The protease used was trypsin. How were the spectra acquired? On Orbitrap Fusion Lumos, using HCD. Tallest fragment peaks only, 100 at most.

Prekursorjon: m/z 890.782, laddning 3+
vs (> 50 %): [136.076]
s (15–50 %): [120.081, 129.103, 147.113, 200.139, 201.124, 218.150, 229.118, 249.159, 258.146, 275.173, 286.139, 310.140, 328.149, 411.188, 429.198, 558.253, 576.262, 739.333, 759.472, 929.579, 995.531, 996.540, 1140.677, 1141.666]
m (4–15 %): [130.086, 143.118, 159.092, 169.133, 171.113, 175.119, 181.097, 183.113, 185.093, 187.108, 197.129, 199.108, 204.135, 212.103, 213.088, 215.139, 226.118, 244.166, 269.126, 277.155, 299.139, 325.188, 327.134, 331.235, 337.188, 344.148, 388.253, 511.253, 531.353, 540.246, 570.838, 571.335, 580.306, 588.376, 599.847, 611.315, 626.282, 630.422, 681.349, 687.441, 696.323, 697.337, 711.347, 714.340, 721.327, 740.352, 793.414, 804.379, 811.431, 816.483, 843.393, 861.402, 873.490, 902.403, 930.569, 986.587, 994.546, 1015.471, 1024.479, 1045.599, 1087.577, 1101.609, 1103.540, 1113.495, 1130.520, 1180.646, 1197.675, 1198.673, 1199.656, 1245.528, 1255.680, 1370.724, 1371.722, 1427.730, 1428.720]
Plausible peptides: {"VEPTE[+57.0215]TFYYIDDPNGLEVSIIAK": "doubtful, 25%", "VE[+57.0215]PTETFYYIDDPNGLEVSIIAK": "doubtful, 25%", "[+57.0215]-VEPTETFYYIDDPNGLEVSIIAK": "doubtful, 20%"}
Matched peaks, taking the likeliest candidate:
120.081,Imm-F
129.103,y1-18
130.086,y1-17
136.076,Imm-Y
147.113,y1
200.139,y2-18
201.124,a2
218.150,y2
229.118,b2
269.126,PNG internal
310.140,EPT-18 internal
327.134,DPN internal
328.149,EPT internal
331.235,y3
344.148,IDD internal
511.253,PNGLE internal
531.353,y5
570.838,y11^2
630.422,y6
696.323,b6-18
714.340,b6
759.472,y7
843.393,b7-18
861.402,b7
929.579,y9
1024.479,b8
1140.677,y11
1255.680,y12
1370.724,y13
1371.722,y13+i